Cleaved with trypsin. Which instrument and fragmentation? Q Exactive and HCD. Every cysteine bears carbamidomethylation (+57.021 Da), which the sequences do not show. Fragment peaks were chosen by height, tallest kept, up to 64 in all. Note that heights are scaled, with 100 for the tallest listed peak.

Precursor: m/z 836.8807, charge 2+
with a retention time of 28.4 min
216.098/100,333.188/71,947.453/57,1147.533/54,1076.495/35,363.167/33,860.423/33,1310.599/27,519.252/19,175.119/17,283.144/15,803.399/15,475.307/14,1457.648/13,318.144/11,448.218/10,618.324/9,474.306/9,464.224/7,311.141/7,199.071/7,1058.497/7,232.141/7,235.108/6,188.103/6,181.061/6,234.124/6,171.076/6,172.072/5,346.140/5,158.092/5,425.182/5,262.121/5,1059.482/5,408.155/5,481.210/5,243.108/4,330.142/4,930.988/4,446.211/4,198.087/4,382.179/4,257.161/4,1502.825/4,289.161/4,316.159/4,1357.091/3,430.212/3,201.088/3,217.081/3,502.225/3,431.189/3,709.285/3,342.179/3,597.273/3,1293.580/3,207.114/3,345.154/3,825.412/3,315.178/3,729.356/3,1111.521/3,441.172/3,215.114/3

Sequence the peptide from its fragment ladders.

The precursor's neutral mass is 1671.747 Da, given m/z 836.8807 and charge 2+.

y series from the C-terminal end, starting value H2O + H+ (19.018):
y1 175.119: +156.101 = R
y2 232.141: +57.022 = G
y3 333.188: +101.047 = T
y4 448.218: +115.030 = D
y5 519.252: +71.034 = A
y6 618.324: +99.072 = V
y8 803.399: +185.075 = a gap that fits A + N, or G + Q (order open)
y9 860.423: +57.024 = G
y10 947.453: +87.030 = S
y11 1076.495: +129.042 = E
y12 1147.533: +71.038 = A
y13 1310.599: +163.066 = Y
Spacing between the final y ion and MH+: 362.16 = residues not identified by this step

b series, N-terminal end first, starting from the mass of a proton (1.007):
b2 216.098: +215.091 = a gap that fits N + T, or Q + S (order open)
b3 363.167: +147.069 = F
b5 597.273: +234.106 = a gap that fits A + Y, or F + S, or H + P (order open)

So far the sequence reads {215.091}FYAESG{185.075}VADTGR, with masses in place of the unread parts.

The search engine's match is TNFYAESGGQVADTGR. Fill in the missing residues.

TN accounts for the 215.091 gap (calc. 215.091).
GQ accounts for the 185.075 gap (calc. 185.080).
Calculated mass 1671.749 Da; observed 1671.747 Da.

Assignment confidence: almost certain, 99%
Peaks accounted for: 158.092 is y1-NH3+, 175.119 is y1+, 188.103 is a2+, 198.087 is b2-H2O+, 199.071 is b2-NH3+, 201.088 is internal-AE, 207.114 is internal-YA-CO, 215.114 is y2-NH3+, 216.098 is b2+, 217.081 is internal-ES, 232.141 is y2+, 234.124 is internal-NF-CO, 235.108 is internal-YA, 243.108 is internal-GGQ, 262.121 is internal-NF, 283.144 is internal-FY-CO, 311.141 is internal-FY, 315.178 is y3-H2O+, 316.159 is y3-NH3+, 330.142 is internal-SGGQ, 333.188 is y3+, 342.179 is internal-GGQV, 345.154 is b3-H2O+, 346.140 is b3-NH3+, 363.167 is b3+, 382.179 is internal-FYA, 425.182 is internal-NFY, 431.189 is y4-NH3+, 448.218 is y4+, 502.225 is y5-NH3+, 519.252 is y5+, 597.273 is b5+, 618.324 is y6+, 709.285 is b6-NH3+, 729.356 is y7-NH3+, 803.399 is y8+, 860.423 is y9+, 947.453 is y10+, 1076.495 is y11+, 1147.533 is y12+, 1293.580 is y13-NH3+, 1310.599 is y13+